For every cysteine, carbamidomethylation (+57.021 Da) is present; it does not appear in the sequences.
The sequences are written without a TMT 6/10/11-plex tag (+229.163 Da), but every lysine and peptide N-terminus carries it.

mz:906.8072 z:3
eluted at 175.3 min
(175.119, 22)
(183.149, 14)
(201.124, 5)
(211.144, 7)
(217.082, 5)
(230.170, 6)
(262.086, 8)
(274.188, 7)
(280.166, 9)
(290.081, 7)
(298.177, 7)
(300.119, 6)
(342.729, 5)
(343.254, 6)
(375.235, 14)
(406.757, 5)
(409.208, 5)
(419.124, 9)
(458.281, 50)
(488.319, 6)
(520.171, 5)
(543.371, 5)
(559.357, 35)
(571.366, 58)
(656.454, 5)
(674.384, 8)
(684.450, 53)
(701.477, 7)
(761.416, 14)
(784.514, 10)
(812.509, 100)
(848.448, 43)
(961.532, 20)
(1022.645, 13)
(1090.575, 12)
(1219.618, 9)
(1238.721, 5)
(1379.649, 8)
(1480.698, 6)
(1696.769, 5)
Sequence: LDIIQPLSETCEEISSDALTVR
Conf.: near certain
Elemental formula: C113[13C]4H197N28[15N]O42S
Monoisotopic mass: 2717.3996 Da
Intensity explained: 95%
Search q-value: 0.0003
Protein's organism: Homo sapiens
Residues the ladder does not order: P6-L7, S8-E9
Explained peaks: 175.119: y1; 183.149: int(PL-28); 201.124: int(LS); 211.144: int(PL); 217.082: int(SE); 230.170: intact tag; 262.086: int(TC); 274.188: y2; 280.166: int(PLS-18); 290.081: int(CE); 298.177: int(PLS); 343.254: b1; 375.235: y3; 419.124: int(CEE); 458.281: b2; 488.319: y4; 520.171: int(ETCE); 543.371: a3; 559.357: y5; 571.366: b3; 656.454: a4; 674.384: y6; 684.450: b4; 761.416: y7; 784.514: a5; 812.509: b5; 848.448: y8; 961.532: y9; 1022.645: b7; 1090.575: y10; 1219.618: y11; 1238.721: b9; 1379.649: y12; 1480.698: y13; 1696.769: y15

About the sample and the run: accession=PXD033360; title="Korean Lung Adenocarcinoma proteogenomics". This sample is of Homo sapiens origin. Cryo-pulverized tissue lysed in 8 M urea, reduced, alkylated, LysC/trypsin digested, TMT 10-plex labelled, high-pH reversed-phase fractionated (24 fractions), nanoLC C18 50 cm, 180 min gradient, Q Exactive DDA HCD. The sample: material: lung tissue; clinical group: never-smoker lung adenocarcinoma without EGFR or ALK alteration; extract: tryptic peptides, high-pH reversed-phase fraction, global proteome; fraction: 11. Protein digestion was performed with trypsin. Instrument used: Q Exactive. Fragmentation used: HCD.